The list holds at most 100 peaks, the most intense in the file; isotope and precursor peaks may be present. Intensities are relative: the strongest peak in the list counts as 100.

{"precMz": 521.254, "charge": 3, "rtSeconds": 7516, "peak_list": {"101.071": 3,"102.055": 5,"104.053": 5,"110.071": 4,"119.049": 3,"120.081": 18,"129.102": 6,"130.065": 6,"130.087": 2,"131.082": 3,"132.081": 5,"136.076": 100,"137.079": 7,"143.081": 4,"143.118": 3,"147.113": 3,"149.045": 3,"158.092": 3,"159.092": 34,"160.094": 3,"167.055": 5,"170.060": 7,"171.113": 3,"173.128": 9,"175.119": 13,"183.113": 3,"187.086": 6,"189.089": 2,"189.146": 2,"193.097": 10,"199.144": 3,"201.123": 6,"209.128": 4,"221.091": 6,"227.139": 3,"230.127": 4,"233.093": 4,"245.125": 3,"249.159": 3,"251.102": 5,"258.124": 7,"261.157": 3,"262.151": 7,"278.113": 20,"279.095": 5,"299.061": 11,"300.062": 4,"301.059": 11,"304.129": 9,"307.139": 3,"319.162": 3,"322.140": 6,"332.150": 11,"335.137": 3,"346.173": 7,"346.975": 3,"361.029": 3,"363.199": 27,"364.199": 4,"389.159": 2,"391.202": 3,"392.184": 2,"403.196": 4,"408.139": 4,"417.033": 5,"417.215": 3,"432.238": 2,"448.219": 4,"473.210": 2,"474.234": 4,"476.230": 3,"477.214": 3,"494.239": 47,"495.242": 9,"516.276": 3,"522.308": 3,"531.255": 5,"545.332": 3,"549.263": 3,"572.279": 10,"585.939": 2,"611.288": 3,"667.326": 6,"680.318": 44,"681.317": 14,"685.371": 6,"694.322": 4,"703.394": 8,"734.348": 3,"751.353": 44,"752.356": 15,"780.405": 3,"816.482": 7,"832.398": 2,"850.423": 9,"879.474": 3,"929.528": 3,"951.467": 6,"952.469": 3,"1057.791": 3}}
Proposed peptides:
- GGYLGYTVAWMTSR (secure, 99%)
Modified residues: none; Chemical formula: C71H104N18O20S; Monoisotopic mass: 1560.7395 Da; Matched intensity: 68%; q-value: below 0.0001; Protein match: Integrin alpha-L (Itgal, P24063); Residues: 399-412; Taxon: Mus musculus; Measured neutral mass: 1560.740 Da; Order taken from the database: G1-Y3
Explained peaks: 104.053 imm. M; 136.076 imm. Y; 137.079 imm. Y M+1; 143.118 int(LG-CO); 158.092 y(1)-NH3; 159.092 imm. W; 160.094 imm. W M+1; 171.113 int(LG); 173.128 int(TV-CO); 175.119 y(1); 183.113 int(TV-H2O); 193.097 int(GY-CO); 201.123 int(TV); 221.091 int(GY); 230.127 int(AW-CO); 233.093 int(MT); 245.125 y(2)-NH3; 258.124 int(AW); 262.151 y(2); 278.113 b(3); 304.129 int(GYT-H2O); 322.140 int(GYT); 332.150 y(5)-NH3²⁺; 346.173 y(3)-NH3; 363.199 y(3); 364.199 y(3) M+1; 391.202 b(4); 448.219 b(5); 476.230 y(4)-H2O; 477.214 y(4)-NH3; 494.239 y(4); 495.242 y(4) M+1; 549.263 y(9)-NH3²⁺; 611.288 b(6); 680.318 y(5); 681.317 y(5) M+1; 694.322 b(7)-H2O; 751.353 y(6); 752.356 y(6) M+1; 850.423 y(7); 951.467 y(8); 952.469 y(8) M+1

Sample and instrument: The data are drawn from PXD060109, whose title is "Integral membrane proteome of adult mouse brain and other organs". Source organism: Mus musculus. Conditions of this sample: genotype: wild type; material: spleen; extract: integral membrane fraction (carbonate-extracted); time: adult. Protease used: trypsin.